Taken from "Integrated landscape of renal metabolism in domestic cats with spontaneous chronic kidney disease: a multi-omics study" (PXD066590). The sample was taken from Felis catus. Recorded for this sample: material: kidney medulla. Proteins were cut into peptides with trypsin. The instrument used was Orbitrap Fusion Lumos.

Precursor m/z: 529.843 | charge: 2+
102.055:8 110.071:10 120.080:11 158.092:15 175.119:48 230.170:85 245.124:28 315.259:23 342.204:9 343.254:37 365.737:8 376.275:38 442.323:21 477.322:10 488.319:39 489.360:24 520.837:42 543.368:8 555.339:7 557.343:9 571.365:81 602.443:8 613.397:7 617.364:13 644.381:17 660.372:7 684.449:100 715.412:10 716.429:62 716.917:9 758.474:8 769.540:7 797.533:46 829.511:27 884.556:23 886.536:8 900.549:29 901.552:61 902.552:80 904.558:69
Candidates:
#1 (tmt)-IVELISR: 95%
Explained intensity: 60%
Bonds covered: 6 of 6
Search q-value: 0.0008
Measured neutral mass: 1057.671 Da
Residues the ladder does not order: none
Ion assignments: 175.119 [y1 +R], 488.319 [y4 +LIS], 617.364 [y5 +E], 716.429 [y6 +V], 343.254 [b1 +(tmt)-I], 442.323 [b2 +V], 571.365 [b3 +E], 684.449 [b4 +L], 797.533 [b5 +I], 884.556 [b6 +S], 158.092 [y1-NH3], 245.124 [y2-NH3], 315.259 [a1], 543.368 [a3], 769.540 [a5], 520.837 [precursor-H2O(2+)], 342.204 [int. VEL], 102.055 [imm E], 230.170 [intact tag]